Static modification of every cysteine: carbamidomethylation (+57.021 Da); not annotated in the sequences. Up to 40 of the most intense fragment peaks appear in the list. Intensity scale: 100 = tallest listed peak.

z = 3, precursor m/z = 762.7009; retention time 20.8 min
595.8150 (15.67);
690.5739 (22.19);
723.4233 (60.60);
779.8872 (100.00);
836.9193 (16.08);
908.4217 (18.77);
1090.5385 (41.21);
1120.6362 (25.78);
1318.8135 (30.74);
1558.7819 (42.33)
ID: DQVEAANPGTNVSVSKDHFDR
Match probability: 0.60
Assignments:
779.89	y14(2+)
1558.78	y14
1090.54	y9
836.92	y15(2+)

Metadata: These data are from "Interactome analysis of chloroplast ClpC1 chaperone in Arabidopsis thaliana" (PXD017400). Sample from Arabidopsis thaliana. Sample conditions: material: rosette leaf, StrepTactin affinity eluate. The digest was prepared with trypsin. For these measurements the instrument was Q Exactive.